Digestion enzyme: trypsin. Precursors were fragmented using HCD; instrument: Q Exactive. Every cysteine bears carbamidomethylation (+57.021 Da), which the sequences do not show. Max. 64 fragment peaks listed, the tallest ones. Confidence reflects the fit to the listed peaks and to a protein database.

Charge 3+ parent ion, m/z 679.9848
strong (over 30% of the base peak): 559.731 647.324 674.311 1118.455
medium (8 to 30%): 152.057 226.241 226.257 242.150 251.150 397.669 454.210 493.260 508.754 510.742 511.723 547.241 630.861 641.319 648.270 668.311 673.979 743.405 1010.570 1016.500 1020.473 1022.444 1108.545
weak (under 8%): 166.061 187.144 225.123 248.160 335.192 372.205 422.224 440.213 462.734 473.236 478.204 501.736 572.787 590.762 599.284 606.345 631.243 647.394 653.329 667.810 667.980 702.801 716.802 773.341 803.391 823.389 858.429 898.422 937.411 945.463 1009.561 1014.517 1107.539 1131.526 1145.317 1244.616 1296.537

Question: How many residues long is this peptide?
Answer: Residues: 18.

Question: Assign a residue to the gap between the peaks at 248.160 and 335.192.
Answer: The residue matching the gap of 87.032 is serine (S), residue mass 87.032.

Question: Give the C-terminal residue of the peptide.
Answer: Lysine, K.

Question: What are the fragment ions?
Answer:
y2 248.160
int(HL) 251.150
y3 335.192
y7++ 372.205
b6++ 397.669
y4 422.224
b7++ 454.210
b8-H3PO4++ 462.734
y9++ 473.236
y5 493.260
y10++ 508.754
b8++ 511.723
b9++ 547.241
b10++ 590.762
b11-H3PO4++ 599.284
y6 606.345
precursor-H3PO4+++ 647.324
b11++ 648.270
b12-H3PO4++ 667.810
b12-H3PO4++ M+1 668.311
precursor-H2O+++ 673.979
precursor-NH3+++ 674.311
b12++ 716.802
y7 743.405
b13++ 773.341
b15-H3PO4++ 803.391
y8 858.429
b17-H2O++ 937.411
y9 945.463
y10 1016.500
b8 1022.444
y11 1131.526
y12 1244.616

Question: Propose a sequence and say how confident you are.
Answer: RRS(ph)EANLDASDHLASSTK
ID confidence: 0.99

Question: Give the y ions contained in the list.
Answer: y2, y3, y4, y5, y6, y7, y8, y9, y10, y11 and y12.

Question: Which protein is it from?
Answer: Nudix hydrolase 3 (NUDT3, Q8L831), residues 360 to 377; number of other genes with the same peptide: 2.